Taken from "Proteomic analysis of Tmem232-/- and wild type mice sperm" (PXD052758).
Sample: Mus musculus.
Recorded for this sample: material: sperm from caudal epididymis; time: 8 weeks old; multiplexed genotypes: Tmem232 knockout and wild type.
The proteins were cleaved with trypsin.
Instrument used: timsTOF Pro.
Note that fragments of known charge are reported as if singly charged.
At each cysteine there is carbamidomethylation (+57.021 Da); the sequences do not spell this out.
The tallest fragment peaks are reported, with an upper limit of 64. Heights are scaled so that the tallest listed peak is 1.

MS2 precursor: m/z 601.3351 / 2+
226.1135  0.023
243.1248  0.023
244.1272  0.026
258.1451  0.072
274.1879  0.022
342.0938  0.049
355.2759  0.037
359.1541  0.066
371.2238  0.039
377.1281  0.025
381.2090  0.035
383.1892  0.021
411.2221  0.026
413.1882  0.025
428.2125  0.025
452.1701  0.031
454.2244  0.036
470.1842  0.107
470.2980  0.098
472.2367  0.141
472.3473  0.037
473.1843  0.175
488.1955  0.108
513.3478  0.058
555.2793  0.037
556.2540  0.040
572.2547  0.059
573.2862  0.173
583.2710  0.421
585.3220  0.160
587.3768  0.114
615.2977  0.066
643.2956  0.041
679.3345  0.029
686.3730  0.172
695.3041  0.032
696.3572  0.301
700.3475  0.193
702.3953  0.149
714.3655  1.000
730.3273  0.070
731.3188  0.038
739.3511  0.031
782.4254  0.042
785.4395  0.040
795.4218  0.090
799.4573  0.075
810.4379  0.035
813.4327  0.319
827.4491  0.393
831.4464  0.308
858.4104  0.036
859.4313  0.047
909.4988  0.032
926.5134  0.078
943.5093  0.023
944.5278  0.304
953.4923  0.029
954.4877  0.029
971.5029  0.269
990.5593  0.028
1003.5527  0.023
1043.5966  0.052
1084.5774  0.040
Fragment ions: 472.3473 (y4) | 587.3768 (y5) | 702.3953 (y6) | 831.4464 (y7) | 944.5278 (y8) | 1043.5966 (y9) | 258.1451 (b3) | 371.2238 (b4) | 615.2977 (b6) | 730.3273 (b7) | 858.4104 (b8) | 971.5029 (b9) | 1084.5774 (b10) | 813.4327 (y7-H2O) | 926.5134 (y8-H2O) | 953.4923 (b9-H2O) | 954.4877 (b9-NH3) | 943.5093 (a9) | 359.1541 (DDK internal) | 470.2980 (DKLL internal) | 472.2367 (DDKL internal) | 473.1843 (LEDD internal) | 488.1955 (EDDK internal)
Shortlist:
* SAVLEDDKLLV (99%)
Modifications: none
Intensity explained: 39%
Cleavages seen: 9 of 10
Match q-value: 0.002
Peptide ends: one end was not made by the enzyme